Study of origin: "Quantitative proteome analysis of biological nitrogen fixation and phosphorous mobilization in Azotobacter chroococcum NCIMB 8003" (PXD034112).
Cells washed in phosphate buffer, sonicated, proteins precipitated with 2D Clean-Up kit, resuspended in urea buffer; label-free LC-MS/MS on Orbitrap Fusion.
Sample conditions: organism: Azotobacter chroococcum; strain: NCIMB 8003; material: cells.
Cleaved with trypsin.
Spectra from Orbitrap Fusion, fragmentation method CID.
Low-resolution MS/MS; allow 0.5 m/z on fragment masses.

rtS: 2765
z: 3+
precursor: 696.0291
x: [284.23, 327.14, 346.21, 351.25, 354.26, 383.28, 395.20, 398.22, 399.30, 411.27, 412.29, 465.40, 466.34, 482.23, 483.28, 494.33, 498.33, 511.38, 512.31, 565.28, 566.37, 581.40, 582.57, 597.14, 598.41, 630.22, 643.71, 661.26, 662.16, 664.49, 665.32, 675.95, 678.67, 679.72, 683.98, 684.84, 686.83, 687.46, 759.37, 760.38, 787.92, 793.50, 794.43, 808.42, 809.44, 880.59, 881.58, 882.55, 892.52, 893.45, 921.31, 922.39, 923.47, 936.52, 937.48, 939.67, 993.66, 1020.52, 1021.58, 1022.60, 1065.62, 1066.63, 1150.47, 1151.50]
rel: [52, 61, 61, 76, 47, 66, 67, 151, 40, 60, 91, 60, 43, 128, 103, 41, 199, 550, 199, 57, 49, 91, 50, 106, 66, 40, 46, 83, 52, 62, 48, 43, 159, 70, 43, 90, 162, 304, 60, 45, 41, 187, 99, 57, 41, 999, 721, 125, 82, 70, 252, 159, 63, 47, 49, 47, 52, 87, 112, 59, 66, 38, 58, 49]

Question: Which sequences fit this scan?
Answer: ASRVSEEYVEQFTKGEVK 0.99

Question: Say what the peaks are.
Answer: y6 at 661.26; y7 at 808.42; y8 at 936.52; y9 at 1065.62; y11++ at 664.49; y13++ at 793.50; b6 at 630.22; b7 at 759.37; b9 at 1021.58; b9++ at 511.38; b10 at 1150.47; b16++ at 921.31; b9 M+1 at 1022.60; y9 M+1 at 1066.63; b10 M+1 at 1151.50

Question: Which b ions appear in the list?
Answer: b6, b7, b9, b10 and b16.

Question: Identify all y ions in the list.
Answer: y6, y7, y8, y9, y11 and y13.